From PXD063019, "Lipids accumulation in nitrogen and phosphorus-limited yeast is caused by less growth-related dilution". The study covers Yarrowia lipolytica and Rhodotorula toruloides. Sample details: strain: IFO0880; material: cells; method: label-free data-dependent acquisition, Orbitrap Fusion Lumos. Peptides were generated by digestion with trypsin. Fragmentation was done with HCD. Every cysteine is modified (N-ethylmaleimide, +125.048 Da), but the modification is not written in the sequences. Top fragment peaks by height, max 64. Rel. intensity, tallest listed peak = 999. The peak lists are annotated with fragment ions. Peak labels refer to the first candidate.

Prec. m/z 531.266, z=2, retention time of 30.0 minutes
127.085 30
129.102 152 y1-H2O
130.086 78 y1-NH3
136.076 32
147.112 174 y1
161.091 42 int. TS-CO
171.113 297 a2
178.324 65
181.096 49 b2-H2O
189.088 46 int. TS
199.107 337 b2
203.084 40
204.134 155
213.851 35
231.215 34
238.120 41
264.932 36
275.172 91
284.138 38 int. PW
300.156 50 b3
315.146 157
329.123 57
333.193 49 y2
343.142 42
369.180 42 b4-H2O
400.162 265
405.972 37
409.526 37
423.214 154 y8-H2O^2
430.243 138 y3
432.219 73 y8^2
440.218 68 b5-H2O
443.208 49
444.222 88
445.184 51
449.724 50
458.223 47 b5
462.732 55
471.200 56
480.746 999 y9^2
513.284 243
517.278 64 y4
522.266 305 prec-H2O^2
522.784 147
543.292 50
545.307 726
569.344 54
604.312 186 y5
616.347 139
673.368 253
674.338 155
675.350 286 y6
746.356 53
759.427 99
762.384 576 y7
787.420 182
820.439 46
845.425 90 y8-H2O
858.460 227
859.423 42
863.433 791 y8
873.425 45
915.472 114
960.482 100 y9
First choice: TPTSASSPWK
Confidence: 0.99
Competing matches: none
Chemical formula: C47H72N12O16; Intensity explained: 56%; Organism: Rhodotorula toruloides
Further peaks fit a co-eluting peptide: RATDVMIAGK, 2+, precursor 531.29. Ions: 204.134 (y2) | 275.172 (y3) | 444.222 (b4) | 543.292 (b5) | 787.420 (b7) | 915.472 (b9)